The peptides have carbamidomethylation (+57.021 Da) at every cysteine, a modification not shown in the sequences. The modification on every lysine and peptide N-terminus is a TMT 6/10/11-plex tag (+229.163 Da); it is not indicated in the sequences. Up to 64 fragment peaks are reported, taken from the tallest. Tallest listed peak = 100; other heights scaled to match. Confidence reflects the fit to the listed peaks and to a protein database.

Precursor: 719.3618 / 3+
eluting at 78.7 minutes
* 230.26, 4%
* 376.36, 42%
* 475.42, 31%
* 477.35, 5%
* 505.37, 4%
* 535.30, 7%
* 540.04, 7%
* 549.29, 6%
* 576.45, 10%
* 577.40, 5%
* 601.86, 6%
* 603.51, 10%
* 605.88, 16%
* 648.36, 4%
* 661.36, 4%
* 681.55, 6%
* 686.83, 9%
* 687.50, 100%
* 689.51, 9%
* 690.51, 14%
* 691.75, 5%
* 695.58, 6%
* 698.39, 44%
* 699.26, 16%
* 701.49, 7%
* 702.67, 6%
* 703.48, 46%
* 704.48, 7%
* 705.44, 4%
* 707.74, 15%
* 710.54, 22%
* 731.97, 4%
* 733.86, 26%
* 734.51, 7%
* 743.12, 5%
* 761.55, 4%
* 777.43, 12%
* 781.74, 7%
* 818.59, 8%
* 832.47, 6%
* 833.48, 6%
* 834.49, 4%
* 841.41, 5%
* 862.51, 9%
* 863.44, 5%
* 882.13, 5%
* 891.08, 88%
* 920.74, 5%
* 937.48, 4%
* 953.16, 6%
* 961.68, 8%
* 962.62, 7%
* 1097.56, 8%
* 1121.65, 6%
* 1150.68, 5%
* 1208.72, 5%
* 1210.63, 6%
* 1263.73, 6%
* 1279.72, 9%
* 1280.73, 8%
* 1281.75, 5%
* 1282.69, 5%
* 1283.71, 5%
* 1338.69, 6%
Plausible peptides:
#1 SEMM[+15.9949]EEDLQGASQVK | 80%
#2 SEM[+15.9949]MEEDLQGASQVK | 20%
Protein: CREB-binding protein (CREBBP, Q92793)
Protein positions: 1019-1033
Observed mass: 2155.064 Da
Labelled peaks (best match): y1 376.36; y2 475.42; y3 603.51; b8++ 605.88; b10-H2O++ 689.51; y4 690.51; b10++ 698.39; b11++ 733.86; y5 761.55; b12++ 777.43; y6 818.59; b13-H2O++ 832.47; b13++ 841.41; b14++ 891.08; y14++ 920.74; b7 1097.56; b8 1210.63; b9 1338.69

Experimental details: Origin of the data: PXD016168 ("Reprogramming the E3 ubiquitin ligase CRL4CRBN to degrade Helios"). The sample material stems from Homo sapiens. Digested with trypsin. MS instrument: Orbitrap Fusion Lumos | fragmentation: CID. Expect fragment mass errors of up to 0.5 m/z.